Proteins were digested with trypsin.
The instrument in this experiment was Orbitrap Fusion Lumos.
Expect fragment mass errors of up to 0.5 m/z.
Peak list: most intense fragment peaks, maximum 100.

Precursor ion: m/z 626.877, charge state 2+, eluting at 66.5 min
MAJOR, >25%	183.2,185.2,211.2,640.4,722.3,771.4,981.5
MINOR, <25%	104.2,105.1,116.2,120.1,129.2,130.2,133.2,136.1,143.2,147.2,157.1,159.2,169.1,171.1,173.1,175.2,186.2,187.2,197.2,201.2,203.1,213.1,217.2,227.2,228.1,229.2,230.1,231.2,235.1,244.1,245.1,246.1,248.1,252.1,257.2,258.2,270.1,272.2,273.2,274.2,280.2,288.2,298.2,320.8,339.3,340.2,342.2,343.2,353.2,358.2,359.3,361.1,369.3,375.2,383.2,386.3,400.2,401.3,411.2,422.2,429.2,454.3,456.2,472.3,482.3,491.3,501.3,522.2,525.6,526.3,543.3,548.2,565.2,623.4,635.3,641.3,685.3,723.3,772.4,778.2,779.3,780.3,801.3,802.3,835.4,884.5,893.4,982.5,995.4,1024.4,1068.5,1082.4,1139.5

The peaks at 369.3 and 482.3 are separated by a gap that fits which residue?
Gap of 113.0 observed, consistent with residue mass 113.1 for leucine or isoleucine (L/I).

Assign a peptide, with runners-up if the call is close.
LASPIMPAIAIR (confidence 0.99)

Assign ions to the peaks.
157.1 is a2, 175.2 is y1, 185.2 is b2, 244.1 is a3, 270.1 is y2-H2O, 272.2 is b3, 288.2 is y2, 320.8 is y6 2+, 342.2 is y3-NH3, 359.3 is y3, 369.3 is b4, 472.3 is y4, 482.3 is b5, 491.3 is y9 2+, 543.3 is y5, 623.4 is y6-NH3, 640.4 is y6, 641.3 is y6 isotope, 771.4 is y7, 772.4 is y7 isotope, 884.5 is y8, 981.5 is y9, 982.5 is y9 isotope, 1068.5 is y10